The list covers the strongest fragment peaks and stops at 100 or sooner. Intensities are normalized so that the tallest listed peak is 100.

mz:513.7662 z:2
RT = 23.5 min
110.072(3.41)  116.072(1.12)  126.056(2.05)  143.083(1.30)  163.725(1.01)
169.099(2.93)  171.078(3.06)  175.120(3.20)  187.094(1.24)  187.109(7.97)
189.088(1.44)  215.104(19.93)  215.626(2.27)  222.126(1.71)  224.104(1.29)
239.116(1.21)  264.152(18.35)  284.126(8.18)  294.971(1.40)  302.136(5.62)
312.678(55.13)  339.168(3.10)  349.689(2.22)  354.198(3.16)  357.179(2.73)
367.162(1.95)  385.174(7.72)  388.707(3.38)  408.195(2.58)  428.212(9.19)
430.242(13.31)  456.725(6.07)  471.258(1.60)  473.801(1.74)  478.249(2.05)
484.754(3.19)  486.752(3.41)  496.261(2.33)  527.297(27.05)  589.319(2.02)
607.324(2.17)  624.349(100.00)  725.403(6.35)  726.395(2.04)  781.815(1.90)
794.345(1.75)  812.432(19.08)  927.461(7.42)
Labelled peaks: 175.120 = y1; 430.242 = y4; 527.297 = y5; 264.152 = y5^2; 624.349 = y6; 312.678 = y6^2; 725.403 = y7; 812.432 = y8; 927.461 = y9; 215.104 = b2; 302.136 = b3; 607.324 = y6-NH3; 354.198 = y7-H2O^2; 284.126 = b3-H2O; 385.174 = b4-H2O; 187.109 = a2; 171.078 = int. ST-H2O; 189.088 = int. ST
Interpretation: VDSTPPPGTR
Match confidence: very strong, 99%
Other possibilities: nothing close
Chemical formula: C43H71N13O16
Precursor error: +3.6 ppm
Share of listed intensity explained: 81%
Protein: Cellular tumor antigen p53 (TP53, P04637)
Position in protein: 147-156
Species: Homo sapiens
Observed mass: 1025.518 Da
Order not shown by the fragments: P7-T9

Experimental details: Taxon: Homo sapiens. Fragmentation method: HCD.